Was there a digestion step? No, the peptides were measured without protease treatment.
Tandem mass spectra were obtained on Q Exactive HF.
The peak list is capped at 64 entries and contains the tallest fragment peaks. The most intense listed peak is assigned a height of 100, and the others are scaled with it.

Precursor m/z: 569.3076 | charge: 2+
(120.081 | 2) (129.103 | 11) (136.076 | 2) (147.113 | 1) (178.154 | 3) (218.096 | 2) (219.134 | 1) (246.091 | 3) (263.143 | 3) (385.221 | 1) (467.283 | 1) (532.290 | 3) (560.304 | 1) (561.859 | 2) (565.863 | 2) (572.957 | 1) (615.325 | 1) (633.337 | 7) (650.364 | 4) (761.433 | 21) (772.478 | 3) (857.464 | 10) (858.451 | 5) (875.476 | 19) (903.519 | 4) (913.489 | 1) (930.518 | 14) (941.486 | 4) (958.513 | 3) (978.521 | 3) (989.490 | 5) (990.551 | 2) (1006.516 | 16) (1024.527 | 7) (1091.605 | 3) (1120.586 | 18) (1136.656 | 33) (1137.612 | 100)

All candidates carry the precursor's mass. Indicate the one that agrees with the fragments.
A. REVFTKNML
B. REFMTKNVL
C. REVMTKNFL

Result: A, REVFTKNML. Match counts for b and y ions: 7 for A, 1 for B and 2 for C.

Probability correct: 99%
Ions assigned: {"1137.612": "p", "761.433": "b6", "875.476": "b7", "1006.516": "b8", "857.464": "b7-H2O", "633.337": "b5", "858.451": "b7-NH3", "989.490": "b8-NH3", "263.143": "y2", "532.290": "b4", "978.521": "a8", "120.081": "immonium F", "615.325": "b5-H2O", "560.304": "p-H2O 2+", "385.221": "b3"}